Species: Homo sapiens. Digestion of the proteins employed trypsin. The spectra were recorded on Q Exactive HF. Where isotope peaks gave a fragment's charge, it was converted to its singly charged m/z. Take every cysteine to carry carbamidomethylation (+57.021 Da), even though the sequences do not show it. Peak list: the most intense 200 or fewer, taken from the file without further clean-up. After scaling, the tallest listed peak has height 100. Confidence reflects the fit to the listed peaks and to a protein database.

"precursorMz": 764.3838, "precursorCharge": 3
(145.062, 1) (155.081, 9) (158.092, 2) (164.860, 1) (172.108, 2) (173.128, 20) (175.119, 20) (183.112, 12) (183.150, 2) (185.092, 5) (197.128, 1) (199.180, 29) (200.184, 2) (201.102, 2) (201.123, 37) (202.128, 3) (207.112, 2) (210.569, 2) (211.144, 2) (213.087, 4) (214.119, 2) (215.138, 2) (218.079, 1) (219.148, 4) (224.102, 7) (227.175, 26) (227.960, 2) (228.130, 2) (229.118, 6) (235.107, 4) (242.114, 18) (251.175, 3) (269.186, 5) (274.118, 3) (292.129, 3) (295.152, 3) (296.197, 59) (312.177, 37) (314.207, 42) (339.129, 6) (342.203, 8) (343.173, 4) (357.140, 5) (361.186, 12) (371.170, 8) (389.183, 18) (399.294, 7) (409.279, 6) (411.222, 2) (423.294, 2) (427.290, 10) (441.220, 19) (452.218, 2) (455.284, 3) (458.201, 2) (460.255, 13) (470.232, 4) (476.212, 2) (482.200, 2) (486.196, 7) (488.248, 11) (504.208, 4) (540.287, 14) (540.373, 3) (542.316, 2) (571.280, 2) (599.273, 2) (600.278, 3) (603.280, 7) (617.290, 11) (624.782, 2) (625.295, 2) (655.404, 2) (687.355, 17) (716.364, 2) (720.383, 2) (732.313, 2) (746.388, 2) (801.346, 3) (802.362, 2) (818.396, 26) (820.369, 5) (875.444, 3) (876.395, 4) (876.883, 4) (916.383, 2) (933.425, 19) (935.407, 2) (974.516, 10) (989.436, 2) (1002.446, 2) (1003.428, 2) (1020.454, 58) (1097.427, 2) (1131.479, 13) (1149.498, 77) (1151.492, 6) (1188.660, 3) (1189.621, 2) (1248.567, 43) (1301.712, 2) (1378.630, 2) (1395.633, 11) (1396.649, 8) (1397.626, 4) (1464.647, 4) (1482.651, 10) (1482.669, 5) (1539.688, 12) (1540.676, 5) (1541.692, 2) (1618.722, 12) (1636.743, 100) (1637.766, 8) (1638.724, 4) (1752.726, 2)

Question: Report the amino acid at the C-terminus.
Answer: R, arginine.

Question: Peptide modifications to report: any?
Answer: No, none to report.

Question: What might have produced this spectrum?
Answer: ISLLLDPGSFVESDMFVEHR (99%)

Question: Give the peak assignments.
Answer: 175.12 y1, 312.18 y2, 441.22 y3, 540.29 y4, 687.36 y5, 818.40 y6, 933.43 y7, 1020.45 y8, 1149.50 y9, 1248.57 y10, 624.78 y10++, 1395.63 y11, 1482.67 y12, 1539.69 y13, 1636.74 y14, 876.40 y15++, 201.12 b2, 314.21 b3, 427.29 b4, 540.37 b5, 655.40 b6, 158.09 y1-NH3, 295.15 y2-NH3, 1002.45 y8-H2O, 1003.43 y8-NH3, 1131.48 y9-H2O, 1464.65 y12-H2O, 1618.72 y14-H2O, 183.11 b2-H2O, 296.20 b3-H2O, 409.28 b4-H2O, 173.13 a2, 399.29 a4, 145.06 int. GS, 155.08 int. PG, 185.09 int. DP-CO, 199.18 int. LL-CO, 207.11 int. SF-CO, 213.09 int. DP, 224.10 int. PGS-H2O, 227.18 int. LL, 229.12 int. LD, 235.11 int. SF, 242.11 int. PGS, 274.12 int. GSF-H2O, 292.13 int. GSF, 342.20 int. LLD, 357.14 int. DPGS, 389.18 int. PGSF, 455.28 int. LLLD, 488.25 int. PGSFV, 617.29 int. PGSFVE, 200.18 int. LL-CO M+1, 202.13 b2 M+1, 1396.65 y11 M+1

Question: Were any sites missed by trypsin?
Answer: Count: 0.